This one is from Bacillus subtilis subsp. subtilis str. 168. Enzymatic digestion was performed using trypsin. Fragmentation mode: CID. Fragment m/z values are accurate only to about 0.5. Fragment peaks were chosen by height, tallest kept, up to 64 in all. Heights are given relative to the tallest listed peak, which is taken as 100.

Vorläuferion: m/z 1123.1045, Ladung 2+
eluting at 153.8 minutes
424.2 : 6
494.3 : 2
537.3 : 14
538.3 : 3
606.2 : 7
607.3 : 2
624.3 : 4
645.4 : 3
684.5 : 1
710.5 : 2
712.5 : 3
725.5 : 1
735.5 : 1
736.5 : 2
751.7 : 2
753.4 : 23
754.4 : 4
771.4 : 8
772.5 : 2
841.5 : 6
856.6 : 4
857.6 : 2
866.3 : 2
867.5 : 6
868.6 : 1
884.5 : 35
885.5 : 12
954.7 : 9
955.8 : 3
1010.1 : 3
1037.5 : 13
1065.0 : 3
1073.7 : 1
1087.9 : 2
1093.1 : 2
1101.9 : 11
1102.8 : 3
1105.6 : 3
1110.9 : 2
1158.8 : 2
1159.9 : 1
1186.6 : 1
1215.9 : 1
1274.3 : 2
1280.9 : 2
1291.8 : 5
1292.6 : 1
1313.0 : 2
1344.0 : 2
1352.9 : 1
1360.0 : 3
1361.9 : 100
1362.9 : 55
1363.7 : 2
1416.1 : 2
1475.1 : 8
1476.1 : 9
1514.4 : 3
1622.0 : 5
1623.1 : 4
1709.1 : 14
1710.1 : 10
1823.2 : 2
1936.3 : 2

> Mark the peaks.
  645.4 y7
  954.7 y10
  1101.9 y11
  1361.9 y13
  1475.1 y14
  1622.0 y15
  1709.1 y16
  1936.3 y18
  1037.5 y19++
  424.2 b3
  537.3 b4
  624.3 b5
  771.4 b6
  884.5 b7
  1291.8 b10
  606.2 b5-H2O
  753.4 b6-H2O
  866.3 b7-H2O
  867.5 b7-NH3
  856.6 a7
  538.3 b4 M+1
  772.5 b6 M+1
  868.6 b7-NH3 M+1
  885.5 b7 M+1
  955.8 y10 M+1
  1102.8 y11 M+1
  1292.6 b10 M+1
  1362.9 y13 M+1
  1476.1 y14 M+1
  1623.1 y15 M+1
  1710.1 y16 M+1

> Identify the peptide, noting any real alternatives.
[+43.0058]-EHNISFIPYFPLVSGLLAGK
ID confidence: 90%

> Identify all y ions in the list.
y7, y10, y11, y13, y14, y15, y16, y18 and y19.

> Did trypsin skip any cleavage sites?
Missed cleavages: none.